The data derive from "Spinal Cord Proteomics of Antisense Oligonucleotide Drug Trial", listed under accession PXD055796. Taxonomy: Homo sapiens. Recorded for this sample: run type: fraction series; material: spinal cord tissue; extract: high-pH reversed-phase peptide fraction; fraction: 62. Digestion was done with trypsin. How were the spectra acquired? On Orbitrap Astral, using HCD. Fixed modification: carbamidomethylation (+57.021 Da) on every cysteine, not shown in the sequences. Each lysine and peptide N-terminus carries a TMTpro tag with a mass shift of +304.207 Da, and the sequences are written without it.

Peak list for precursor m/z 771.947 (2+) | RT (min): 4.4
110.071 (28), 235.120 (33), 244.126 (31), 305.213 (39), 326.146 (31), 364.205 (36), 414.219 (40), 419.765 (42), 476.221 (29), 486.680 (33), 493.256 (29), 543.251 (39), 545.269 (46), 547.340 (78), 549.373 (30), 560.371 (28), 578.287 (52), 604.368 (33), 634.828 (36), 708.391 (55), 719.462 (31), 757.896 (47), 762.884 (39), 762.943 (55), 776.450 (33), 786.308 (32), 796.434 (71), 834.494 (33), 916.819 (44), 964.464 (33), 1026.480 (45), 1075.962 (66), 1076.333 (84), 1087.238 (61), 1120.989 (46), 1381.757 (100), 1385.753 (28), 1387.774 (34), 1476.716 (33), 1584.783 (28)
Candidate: LETVSEEK (confidence 90%)
Modifications: only the fixed ones
Calculated mass: 1541.8798 Da
Bonds covered: 3 of 7
Protein match: 2-oxoglutarate and iron-dependent oxygenase domain-containing protein 2 (OGFOD2, Q6N063)
Position in protein: 130-137
Taxon: Homo sapiens
Peak identities: tag ion (305.213) | b2+ (547.340) | parent-H2O++ (762.943) | y4+ (796.434) | b5+ (834.494)